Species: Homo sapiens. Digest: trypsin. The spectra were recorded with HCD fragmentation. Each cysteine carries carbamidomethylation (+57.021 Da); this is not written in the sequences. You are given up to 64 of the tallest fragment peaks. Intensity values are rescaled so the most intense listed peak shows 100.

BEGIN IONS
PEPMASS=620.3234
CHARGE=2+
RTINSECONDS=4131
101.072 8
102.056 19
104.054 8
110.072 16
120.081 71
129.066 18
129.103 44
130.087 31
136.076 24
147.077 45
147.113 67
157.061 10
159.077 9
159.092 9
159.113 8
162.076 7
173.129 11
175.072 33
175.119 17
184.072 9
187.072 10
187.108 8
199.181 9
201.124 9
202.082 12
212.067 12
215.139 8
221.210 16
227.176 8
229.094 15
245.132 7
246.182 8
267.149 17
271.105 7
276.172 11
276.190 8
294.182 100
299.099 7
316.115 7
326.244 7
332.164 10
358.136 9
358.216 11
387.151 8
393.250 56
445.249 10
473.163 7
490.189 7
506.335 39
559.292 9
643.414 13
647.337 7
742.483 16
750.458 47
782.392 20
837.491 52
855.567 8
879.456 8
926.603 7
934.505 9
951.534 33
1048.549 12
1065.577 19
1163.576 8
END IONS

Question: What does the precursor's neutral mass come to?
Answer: 1238.632 Da, from (m/z − 1.00728) × 2.

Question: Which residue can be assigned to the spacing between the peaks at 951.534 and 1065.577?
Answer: The separation is 114.043, consistent with asparagine (N) at residue mass 114.043.

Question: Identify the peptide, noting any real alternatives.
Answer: SSNNSMLLVFK - 99%

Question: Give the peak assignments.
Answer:
immonium M: 104.05
immonium F: 120.08
y1-H2O: 129.10
y1-NH3: 130.09
a2: 147.08
y1: 147.11
b2-H2O: 157.06
b2: 175.07
internal SN-H2O: 184.07
internal LL-CO: 199.18
internal SN: 202.08
internal LL: 227.18
internal NN: 229.09
internal ML: 245.13
b3-H2O: 271.11
y2-H2O: 276.17
y2: 294.18
internal LLV: 326.24
internal SML: 332.16
internal MLL: 358.22
y3: 393.25
internal SMLL: 445.25
b5-NH3: 473.16
b5: 490.19
y4: 506.34
y6: 750.46
y7: 837.49
y8-NH3: 934.51
y8: 951.53
y9-NH3: 1048.55
y9: 1065.58

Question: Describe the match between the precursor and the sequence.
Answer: By calculation the m/z is 620.3237, which means an error of -0.5 ppm.

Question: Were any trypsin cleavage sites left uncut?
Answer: No site was missed.